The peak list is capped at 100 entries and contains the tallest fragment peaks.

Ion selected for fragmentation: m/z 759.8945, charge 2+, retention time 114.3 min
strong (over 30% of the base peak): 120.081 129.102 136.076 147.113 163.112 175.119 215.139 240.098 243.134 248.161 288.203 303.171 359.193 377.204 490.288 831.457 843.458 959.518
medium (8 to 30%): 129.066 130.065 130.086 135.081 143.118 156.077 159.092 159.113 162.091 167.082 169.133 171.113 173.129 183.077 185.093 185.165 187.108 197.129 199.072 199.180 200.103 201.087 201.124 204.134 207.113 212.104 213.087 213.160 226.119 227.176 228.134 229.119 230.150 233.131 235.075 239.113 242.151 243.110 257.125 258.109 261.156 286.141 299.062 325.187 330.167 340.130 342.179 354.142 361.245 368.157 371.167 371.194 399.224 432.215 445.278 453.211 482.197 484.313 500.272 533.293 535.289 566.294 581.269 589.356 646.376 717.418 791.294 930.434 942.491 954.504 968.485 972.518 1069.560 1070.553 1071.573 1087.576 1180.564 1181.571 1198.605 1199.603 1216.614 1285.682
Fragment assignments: [(147.11, "y1 +K"), (248.16, "y2 +T"), (377.20, "y3 +E"), (490.29, "y4 +L"), (589.36, "y5 +V"), (717.42, "y6 +Q"), (831.46, "y7 +N"), (959.52, "y8 +Q"), (1087.58, "y9 +Q"), (1216.61, "y10 +E"), (303.17, "b2 +[Acetyl]-FL"), (432.22, "b3 +E"), (930.43, "b7"), (129.10, "y1-H2O"), (130.09, "y1-NH3"), (230.15, "y2-H2O"), (359.19, "y3-H2O"), (942.49, "y8-NH3"), (1069.56, "y9-H2O"), (1070.55, "y9-NH3"), (535.29, "y9-H2O^2"), (1198.61, "y10-H2O"), (162.09, "a1"), (342.18, "int(NQV)"), (371.17, "int(QQN)"), (371.19, "int(LEQ)"), (120.08, "F immonium"), (1199.60, "y10-H2O iso1")]
Shortlist:
* [Acetyl]-FLEQQNQVLETK - medium, 80%
* anything else - very low, 20%
Observed mass: 1517.774 Da

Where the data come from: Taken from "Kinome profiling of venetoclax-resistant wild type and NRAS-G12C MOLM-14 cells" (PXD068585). The biological source of the sample is Homo sapiens. The study asks how acute myeloid leukemia cells become resistant to venetoclax and gilteritinib, with RAS pathway stimulation as the suspected cause. Kinome profiling by multiplexed kinase inhibitor bead enrichment compared MOLM-14 cells with wild type or G12C-mutant NRAS, either treatment-naive or venetoclax resistant. For digestion, trypsin was used. Tandem mass spectra were obtained on Q Exactive HF by means of HCD fragmentation.